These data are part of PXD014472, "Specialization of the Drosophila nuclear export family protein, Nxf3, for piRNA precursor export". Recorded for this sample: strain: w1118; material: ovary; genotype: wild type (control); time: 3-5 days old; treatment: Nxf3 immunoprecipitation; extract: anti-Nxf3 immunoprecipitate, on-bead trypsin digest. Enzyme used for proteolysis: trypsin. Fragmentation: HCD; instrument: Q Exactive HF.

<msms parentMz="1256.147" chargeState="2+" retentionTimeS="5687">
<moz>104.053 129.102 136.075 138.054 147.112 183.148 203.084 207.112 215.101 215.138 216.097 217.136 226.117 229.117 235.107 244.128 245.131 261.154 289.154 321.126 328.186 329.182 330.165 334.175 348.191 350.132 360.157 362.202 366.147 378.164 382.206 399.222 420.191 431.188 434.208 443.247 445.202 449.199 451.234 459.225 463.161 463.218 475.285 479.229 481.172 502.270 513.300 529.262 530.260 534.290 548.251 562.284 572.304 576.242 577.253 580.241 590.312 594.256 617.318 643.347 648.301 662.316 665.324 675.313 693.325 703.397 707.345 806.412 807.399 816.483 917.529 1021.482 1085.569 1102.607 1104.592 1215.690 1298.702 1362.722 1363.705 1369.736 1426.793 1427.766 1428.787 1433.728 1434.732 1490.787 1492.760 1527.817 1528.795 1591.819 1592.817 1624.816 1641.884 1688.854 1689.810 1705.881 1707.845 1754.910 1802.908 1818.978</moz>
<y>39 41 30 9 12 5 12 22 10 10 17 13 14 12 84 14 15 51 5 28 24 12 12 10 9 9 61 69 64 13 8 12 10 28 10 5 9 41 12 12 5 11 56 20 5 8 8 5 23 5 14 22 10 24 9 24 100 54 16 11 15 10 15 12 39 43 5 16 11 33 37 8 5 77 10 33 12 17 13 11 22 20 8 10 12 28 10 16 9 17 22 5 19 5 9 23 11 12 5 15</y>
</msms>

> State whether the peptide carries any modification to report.
Yes. Modification entry: oxidation on M12.

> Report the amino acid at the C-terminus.
Lysine, i.e. K.

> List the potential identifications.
{"YAMLDVLNTGAM[Oxidation]IGQTLIDLTNK": "almost certain, 99%"}

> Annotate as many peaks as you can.
immonium M = 104.053, y1-H2O+ = 129.102, immonium Y = 136.075, y1+ = 147.112, int(AM) = 203.084, a2+ = 207.112, int(DV) = 215.101, int(TL) = 215.138, int(NT) = 216.097, int(ML-CO) = 217.136, int(LD) = 229.117, b2+ = 235.107, y2-NH3+ = 244.128, int(ML) = 245.131, y2+ = 261.154, int(LDV) = 328.186, int(LNT) = 329.182, int(DLT) = 330.165, int(MLD) = 360.157, y3+ = 362.202, b3+ = 366.147, int(TLID) = 443.247, a4+ = 451.234, int(MLDV) = 459.225, y4+ = 475.285, b4+ = 479.229, y5-H2O+ = 572.304, b5-H2O+ = 576.242, y5+ = 590.312, b5+ = 594.256, b6-H2O+ = 675.313, b6+ = 693.325, y6+ = 703.397, b7+ = 806.412, y7+ = 816.483, y8+ = 917.529, y10-NH3+ = 1085.569, y10+ = 1102.607, y11+ = 1215.690, y12+ = 1362.722, y14-CH4SO+ = 1426.793, y14+ = 1490.787, y15+ = 1591.819, y15+ isotope = 1592.817, y16-CH4SO+ = 1641.884, y16-NH3+ = 1688.854, y16+ = 1705.881, y17+ = 1818.978

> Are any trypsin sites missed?
Missed sites: 0.

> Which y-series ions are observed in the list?
y1, y2, y3, y4, y5, y6, y7, y8, y10, y11, y12, y14, y15, y16 and y17.